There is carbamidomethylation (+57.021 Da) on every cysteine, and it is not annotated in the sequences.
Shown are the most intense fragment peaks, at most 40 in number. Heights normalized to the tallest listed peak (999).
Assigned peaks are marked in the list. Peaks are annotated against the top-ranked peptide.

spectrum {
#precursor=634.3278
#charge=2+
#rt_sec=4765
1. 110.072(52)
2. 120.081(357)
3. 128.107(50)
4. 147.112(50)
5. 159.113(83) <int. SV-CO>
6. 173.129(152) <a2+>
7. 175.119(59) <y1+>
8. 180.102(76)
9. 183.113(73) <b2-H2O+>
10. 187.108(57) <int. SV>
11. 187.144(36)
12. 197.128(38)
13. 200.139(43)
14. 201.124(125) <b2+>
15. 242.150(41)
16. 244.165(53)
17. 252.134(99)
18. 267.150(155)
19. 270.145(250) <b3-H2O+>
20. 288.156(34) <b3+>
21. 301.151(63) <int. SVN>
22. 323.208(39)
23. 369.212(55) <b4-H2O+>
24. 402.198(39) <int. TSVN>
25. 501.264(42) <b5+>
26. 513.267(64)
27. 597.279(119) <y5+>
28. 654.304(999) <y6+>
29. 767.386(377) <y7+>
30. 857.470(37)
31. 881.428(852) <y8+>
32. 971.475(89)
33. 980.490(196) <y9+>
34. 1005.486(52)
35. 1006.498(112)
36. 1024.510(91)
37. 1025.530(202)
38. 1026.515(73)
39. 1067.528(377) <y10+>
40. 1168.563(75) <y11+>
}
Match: VTSVNIGGMAYR
Posterior probability: 0.99
Precursor error: +1.6 ppm | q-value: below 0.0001

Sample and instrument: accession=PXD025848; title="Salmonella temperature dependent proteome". organism=Salmonella enterica subsp. enterica serovar Typhimurium str. 14028S. Conditions of this sample: strain: 14028s (NCTC 12023); genotype: wild type; material: whole cell lysate; treatment: growth temperature 20 °C; medium: LB medium. Proteolysis: trypsin. The peptides were measured on Q Exactive.